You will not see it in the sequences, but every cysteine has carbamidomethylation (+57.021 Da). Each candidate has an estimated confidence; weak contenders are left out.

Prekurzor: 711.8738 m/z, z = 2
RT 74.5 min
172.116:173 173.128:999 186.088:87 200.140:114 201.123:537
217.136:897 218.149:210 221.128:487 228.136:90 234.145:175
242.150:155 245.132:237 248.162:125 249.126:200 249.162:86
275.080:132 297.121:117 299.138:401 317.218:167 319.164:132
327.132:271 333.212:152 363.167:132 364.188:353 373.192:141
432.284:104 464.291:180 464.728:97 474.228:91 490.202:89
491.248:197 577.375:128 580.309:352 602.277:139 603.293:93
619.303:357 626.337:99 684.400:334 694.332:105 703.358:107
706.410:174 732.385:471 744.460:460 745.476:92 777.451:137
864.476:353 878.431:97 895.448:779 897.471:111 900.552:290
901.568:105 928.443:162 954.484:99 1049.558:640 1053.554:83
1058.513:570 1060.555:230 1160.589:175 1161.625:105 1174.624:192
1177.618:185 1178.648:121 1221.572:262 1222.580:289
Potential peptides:
1) TFNCGVGAALVVSK (95%)
Monoisotopic mass: 1421.7337 Da
Precursor mass error: -0.4 ppm
Matched intensity: 15%
Bonds covered: 7 of 13
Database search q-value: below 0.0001
Measured neutral mass: 1421.733 Da
Identified fragments:
234.145: y2
333.212: y3
432.284: y4
744.460: y8
900.552: y10
1174.624: y12
249.126: b2
363.167: b3
221.128: a2
703.358: precursor-NH3 2+
Likely co-fragmented peptide: MLQGQSAELFVAK (2+), giving y2 218.149, b2 245.132, y3 317.218, b3 373.192, y5 577.375, y6 706.410, y7 777.451, y10 1049.558, y11 1177.618

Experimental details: Taxonomy: Cricetulus griseus. Experimental condition: strain: CHO-K1 (monoclonal antibody producing); material: cells; medium: SFM-II; treatment: 37 °C (no shift). Proteins were proteolysed with trypsin. MS/MS on Orbitrap Eclipse, fragmentation by HCD.